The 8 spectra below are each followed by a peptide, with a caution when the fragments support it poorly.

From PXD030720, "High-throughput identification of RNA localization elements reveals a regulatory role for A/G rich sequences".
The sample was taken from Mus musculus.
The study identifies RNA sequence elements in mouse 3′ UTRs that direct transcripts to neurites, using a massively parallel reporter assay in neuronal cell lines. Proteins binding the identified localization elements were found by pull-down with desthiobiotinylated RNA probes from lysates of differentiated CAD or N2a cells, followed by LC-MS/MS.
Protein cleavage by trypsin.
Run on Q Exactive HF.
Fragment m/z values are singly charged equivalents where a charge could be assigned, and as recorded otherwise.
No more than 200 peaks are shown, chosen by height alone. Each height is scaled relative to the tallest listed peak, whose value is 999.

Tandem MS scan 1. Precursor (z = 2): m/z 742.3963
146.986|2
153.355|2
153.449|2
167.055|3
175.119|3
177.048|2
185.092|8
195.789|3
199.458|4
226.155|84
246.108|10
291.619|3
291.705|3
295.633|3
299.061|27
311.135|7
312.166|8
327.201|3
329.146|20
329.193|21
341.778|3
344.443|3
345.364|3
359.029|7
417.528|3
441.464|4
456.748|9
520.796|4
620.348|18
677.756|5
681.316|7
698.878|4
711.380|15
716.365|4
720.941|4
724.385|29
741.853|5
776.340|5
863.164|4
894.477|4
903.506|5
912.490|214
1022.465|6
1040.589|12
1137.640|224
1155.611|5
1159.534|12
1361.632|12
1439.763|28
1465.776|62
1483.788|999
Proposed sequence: SGTTPKPVTNATPGR
Match probability: 90%
Ions assigned:
  175.119 y(1)
  246.108 b(3)
  312.166 y(3)-NH3
  327.201 int TPK
  329.146 b(4)-H2O
  329.193 y(3)
  456.748 y(9)²⁺
  520.796 y(10)²⁺
  698.878 y(14)²⁺
  716.365 y(7)
  894.477 y(9)-H2O
  912.490 y(9)
  1040.589 y(10)
  1137.640 y(11)
  1155.611 b(12)
  1483.788 prec

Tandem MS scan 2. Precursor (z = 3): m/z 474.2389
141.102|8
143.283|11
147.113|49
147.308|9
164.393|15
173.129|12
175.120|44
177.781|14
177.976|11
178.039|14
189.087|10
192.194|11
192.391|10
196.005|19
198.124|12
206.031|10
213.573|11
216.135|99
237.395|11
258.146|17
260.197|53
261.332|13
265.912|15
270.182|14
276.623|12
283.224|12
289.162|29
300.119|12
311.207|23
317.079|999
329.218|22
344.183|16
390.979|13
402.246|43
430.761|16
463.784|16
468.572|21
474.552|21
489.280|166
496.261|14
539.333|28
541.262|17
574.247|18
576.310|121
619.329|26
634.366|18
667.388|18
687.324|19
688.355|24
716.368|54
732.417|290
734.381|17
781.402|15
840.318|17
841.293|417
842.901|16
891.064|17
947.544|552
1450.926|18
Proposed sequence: NDKSEIGTSSLNR
Match probability: 90%
Ions assigned:
  175.120 y(1)
  289.162 y(2)
  402.246 y(3)
  489.280 y(4)
  574.247 b(5)
  576.310 y(5)
  716.368 y(7)-H2O
  734.381 y(7)

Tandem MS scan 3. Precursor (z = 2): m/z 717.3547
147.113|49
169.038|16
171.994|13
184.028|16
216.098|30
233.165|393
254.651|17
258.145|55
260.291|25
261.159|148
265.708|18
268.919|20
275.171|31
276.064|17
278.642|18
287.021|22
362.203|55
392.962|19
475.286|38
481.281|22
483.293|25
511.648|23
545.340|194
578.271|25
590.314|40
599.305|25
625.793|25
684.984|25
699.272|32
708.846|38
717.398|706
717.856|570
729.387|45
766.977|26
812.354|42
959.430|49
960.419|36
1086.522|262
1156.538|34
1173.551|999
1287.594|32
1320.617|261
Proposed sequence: IFSGSSHQDLSQK
Match probability: 50%
Next best: LFSGSSHQDLSQK (prob. 50%)
The sequence fits with Ile and with Leu.
Ions assigned, taking the likeliest candidate:
  147.113 y(1)
  216.098 int SQ
  233.165 a(2)
  258.145 y(2)-NH3
  261.159 b(2)
  275.171 y(2)
  362.203 y(3)
  475.286 y(4)
  578.271 y(11)-H2O²⁺
  590.314 y(5)
  708.846 prec-NH3²⁺
  959.430 b(9)
  1086.522 y(10)
  1173.551 y(11)
  1287.594 b(12)
  1320.617 y(12)

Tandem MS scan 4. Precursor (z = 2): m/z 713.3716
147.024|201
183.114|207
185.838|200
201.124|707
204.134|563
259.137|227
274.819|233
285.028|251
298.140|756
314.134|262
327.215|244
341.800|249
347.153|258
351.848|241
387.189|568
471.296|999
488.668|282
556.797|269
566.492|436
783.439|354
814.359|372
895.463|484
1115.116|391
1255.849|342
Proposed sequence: [+42.0106]-ATTAQQSPQPVAGK
Match probability: 90%
Ions assigned:
  204.134 y(2)
  298.140 b(3)-H2O
  387.189 b(4)
  471.296 y(5)
  783.439 y(8)

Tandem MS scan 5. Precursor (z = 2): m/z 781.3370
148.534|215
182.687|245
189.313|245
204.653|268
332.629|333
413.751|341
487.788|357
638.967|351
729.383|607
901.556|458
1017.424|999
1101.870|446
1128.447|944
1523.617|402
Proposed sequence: ESTVQGAYSSEEM[+15.9949]K
Match probability: 60%
Ions assigned:
  1017.424 y(9)
  1128.447 y(10)-NH3

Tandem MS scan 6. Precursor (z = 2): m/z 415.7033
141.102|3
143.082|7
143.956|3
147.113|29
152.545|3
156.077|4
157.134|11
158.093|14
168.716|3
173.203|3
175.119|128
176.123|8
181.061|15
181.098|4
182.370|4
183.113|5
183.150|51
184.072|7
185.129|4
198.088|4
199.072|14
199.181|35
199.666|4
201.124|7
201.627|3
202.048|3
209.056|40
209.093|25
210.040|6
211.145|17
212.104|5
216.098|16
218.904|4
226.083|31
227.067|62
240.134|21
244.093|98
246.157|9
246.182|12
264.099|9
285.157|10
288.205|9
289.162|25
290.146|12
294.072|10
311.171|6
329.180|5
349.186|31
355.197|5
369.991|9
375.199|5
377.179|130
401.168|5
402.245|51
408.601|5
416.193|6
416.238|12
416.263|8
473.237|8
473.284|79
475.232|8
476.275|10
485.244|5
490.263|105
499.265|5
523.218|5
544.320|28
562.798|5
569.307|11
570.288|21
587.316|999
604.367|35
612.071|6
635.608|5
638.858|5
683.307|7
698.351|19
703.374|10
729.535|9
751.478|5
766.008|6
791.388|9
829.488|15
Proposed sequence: DQPLSDR
Match probability: 99%
Ions assigned:
  158.093 y(1)-NH3
  175.119 y(1)
  176.123 y(1) iso1
  183.113 int LS-H2O
  183.150 int PL-CO
  201.124 int LS
  211.145 int PL
  216.098 a(2)
  226.083 b(2)-H2O
  227.067 b(2)-NH3
  244.093 b(2)
  285.157 y(5)-H2O²⁺
  290.146 y(2)
  349.186 y(6)-H2O²⁺
  377.179 y(3)
  473.237 y(4)-NH3
  490.263 y(4)
  569.307 y(5)-H2O
  570.288 y(5)-NH3
  587.316 y(5)
  698.351 y(6)-NH3

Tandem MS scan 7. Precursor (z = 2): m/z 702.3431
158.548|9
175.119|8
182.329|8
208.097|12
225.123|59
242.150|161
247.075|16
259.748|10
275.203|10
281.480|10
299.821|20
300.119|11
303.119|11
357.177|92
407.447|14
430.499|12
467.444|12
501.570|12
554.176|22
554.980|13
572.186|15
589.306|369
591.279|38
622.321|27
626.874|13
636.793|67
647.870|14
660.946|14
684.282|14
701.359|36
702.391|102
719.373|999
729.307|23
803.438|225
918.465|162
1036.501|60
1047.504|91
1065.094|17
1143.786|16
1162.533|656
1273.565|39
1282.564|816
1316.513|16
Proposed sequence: IQDEDTIGTQQR
Match probability: 90%
Ions assigned:
  175.119 y(1)
  225.123 b(2)-NH3
  242.150 b(2)
  357.177 b(3)
  589.306 y(5)
  636.793 y(11)-H2O²⁺
  684.282 b(6)-H2O
  803.438 y(7)
  918.465 y(8)
  1047.504 y(9)
  1162.533 y(10)
  1273.565 y(11)-NH3

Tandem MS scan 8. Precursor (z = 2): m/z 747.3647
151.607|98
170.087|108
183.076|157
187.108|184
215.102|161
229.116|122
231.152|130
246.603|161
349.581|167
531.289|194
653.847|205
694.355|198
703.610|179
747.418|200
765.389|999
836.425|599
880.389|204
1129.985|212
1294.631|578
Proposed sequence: AQDTELAAYLENR
Match probability: 90%
Ions assigned:
  183.076 b(2)-NH3
  531.289 y(4)
  694.355 y(5)
  765.389 y(6)
  836.425 y(7)
  1294.631 y(11)